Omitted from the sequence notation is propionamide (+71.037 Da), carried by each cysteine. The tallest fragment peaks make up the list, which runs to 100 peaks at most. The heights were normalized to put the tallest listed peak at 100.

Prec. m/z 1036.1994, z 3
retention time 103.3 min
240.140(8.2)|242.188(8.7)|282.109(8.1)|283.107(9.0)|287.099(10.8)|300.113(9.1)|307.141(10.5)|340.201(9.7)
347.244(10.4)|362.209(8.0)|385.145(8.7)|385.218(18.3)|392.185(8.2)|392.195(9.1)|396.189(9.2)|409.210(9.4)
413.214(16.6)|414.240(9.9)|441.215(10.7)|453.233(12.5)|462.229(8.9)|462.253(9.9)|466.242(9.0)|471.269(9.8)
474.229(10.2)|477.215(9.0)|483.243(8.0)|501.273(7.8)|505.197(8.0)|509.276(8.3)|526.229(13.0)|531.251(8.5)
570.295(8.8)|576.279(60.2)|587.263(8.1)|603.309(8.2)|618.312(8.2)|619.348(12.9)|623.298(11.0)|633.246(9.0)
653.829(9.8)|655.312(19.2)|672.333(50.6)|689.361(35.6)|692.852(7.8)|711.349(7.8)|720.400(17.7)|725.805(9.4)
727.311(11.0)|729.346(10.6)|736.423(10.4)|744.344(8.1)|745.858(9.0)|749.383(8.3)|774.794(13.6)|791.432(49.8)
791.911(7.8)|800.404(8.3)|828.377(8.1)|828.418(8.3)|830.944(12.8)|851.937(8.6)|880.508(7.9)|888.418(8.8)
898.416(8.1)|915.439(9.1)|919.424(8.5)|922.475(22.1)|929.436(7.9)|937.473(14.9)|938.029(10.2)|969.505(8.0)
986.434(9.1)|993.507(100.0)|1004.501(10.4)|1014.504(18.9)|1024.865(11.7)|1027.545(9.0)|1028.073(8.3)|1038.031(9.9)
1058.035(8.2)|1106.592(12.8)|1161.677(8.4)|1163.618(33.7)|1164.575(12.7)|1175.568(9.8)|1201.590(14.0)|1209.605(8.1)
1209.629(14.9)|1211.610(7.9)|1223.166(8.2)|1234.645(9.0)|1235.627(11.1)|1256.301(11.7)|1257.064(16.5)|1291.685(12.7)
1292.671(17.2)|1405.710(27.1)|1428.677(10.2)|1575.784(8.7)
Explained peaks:
ion	m/z
y5	619.348
y6	720.400
y7	791.432
y8	922.475
y9	993.507
y10	1106.592
y11	1163.618
y12	1234.645
y13	1291.685
y14	1405.710
y24(2+)	1209.605
b4	413.214
b5	576.279
b6	689.361
y2-H2O	242.188
y8-NH3(2+)	453.233
y21-H2O(2+)	1058.035
b4-NH3	396.189
b6-NH3	672.333
b7-NH3	729.346
b10-NH3	1014.504
a4	385.218
internal DGN	287.099
Proposed peptide: ANLNYIGLDGNIGCLVNGAGLAMATMDIIK, 90%
Theoretical neutral mass: 3105.5661 Da; Cleavages seen: 13 of 29; Protein match: Succinate--CoA ligase [ADP-forming] subunit beta, mitochondrial (SUCLA2, Q9P2R7); Position in protein: 307-336; Measured neutral mass: 3105.576 Da

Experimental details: Species sampled: Homo sapiens. Sample details: material: cerebral cortex; clinical group: chronic traumatic encephalopathy; extract: sarkosyl-insoluble fraction. The proteins had been digested by trypsin. The mass spectrometer was timsTOF Pro.